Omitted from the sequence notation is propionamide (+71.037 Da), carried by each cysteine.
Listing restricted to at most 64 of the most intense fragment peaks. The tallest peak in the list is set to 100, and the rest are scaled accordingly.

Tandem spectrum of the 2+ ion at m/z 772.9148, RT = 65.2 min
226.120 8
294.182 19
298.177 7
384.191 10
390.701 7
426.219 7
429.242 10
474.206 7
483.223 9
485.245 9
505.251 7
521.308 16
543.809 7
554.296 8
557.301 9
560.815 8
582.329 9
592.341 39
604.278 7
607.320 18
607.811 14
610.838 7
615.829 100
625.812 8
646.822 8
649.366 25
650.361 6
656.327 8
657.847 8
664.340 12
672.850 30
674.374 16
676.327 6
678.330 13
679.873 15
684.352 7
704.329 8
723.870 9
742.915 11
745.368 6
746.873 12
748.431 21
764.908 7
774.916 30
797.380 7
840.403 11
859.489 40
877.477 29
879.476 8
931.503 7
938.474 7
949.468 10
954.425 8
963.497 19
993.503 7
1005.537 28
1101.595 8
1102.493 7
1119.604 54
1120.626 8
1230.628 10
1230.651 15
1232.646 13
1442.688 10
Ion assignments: {"y_2 +FK": 294.18, "y_4 +NI": 521.31, "y_5 +Q": 649.37, "y_6 +V": 748.43, "y_7 +E": 877.48, "y_8 +Q": 1005.54, "y_10 +PQ": 1230.65, "y_10++": 615.83, "y_11++ +N": 672.85, "b_7": 797.38, "y_10-NH3++": 607.32, "y_11-NH3++": 664.34, "internal PQQE": 483.22}
Proposed peptides:
- LSNPQQEVQNIFK (99%)
Elemental formula: C68H109N19O22 | Theoretical neutral mass: 1543.7995 Da | Share of listed intensity explained: 36% | Bond coverage: 8 of 12 | Precursor neutral mass: 1543.815 Da | Peptide ends: one end was not made by the enzyme | Order taken from the database: L1-S2, P4-Q5, N10-I11, F12-K13

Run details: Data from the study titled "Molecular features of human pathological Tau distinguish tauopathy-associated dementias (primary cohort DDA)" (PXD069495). Origin (species): Homo sapiens. The sample: material: cerebral cortex; clinical group: chronic traumatic encephalopathy; extract: sarkosyl-insoluble fraction. Cleavage enzyme: trypsin. Recorded on timsTOF Pro.